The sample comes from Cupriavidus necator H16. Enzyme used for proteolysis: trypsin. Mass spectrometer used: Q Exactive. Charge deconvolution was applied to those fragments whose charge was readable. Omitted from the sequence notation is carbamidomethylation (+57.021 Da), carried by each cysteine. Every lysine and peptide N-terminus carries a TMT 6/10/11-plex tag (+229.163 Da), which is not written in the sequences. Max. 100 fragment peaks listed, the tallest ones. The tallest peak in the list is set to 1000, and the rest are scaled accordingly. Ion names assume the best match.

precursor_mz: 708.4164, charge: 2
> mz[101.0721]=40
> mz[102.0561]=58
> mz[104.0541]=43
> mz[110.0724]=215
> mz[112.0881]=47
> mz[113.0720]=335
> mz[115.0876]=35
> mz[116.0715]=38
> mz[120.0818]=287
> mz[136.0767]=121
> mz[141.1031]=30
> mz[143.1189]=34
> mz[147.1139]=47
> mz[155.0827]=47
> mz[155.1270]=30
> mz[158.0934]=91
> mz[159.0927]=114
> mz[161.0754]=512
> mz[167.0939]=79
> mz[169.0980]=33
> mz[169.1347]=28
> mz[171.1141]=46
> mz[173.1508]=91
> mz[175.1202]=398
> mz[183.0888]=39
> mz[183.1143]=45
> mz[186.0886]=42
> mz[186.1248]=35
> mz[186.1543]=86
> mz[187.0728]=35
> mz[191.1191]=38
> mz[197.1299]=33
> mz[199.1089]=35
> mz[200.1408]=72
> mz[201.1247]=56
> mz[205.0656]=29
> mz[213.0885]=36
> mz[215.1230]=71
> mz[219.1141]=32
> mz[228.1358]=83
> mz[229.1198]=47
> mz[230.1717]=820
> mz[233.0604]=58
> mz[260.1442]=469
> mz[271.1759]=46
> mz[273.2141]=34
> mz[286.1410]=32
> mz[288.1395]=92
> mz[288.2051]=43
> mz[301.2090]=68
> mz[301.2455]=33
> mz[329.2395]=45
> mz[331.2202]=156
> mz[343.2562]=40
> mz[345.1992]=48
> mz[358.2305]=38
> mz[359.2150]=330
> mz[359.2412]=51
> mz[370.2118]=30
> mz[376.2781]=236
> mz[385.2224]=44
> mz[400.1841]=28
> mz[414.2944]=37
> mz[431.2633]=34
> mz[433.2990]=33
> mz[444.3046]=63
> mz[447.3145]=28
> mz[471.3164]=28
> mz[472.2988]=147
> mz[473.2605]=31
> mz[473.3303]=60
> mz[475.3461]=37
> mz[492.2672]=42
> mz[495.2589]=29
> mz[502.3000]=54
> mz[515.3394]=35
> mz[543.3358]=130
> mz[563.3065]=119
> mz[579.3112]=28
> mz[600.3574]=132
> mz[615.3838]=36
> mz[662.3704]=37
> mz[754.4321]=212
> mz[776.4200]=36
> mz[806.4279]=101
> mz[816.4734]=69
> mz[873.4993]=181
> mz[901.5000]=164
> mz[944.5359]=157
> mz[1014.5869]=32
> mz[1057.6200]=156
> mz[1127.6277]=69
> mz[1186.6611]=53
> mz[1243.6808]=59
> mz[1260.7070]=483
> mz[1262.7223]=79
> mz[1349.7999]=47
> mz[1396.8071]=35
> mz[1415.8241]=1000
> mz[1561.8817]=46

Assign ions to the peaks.
1415.82  prec
230.17  whole tag
175.12  y1
359.22  b1
120.08  immonium F
754.43  b6
873.50  y8
901.50  b7
944.54  y9
331.22  a1
1057.62  y10
472.30  b2
600.36  b4
543.34  b3
158.09  y1-NH3
816.47  y7
444.30  a2
102.06  immonium E
112.09  immonium R-NH3
271.18  y2-NH3
385.22  y3-NH3
288.21  y2
1014.59  b8

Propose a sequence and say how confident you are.
EIAGPGFINLR
Confidence: high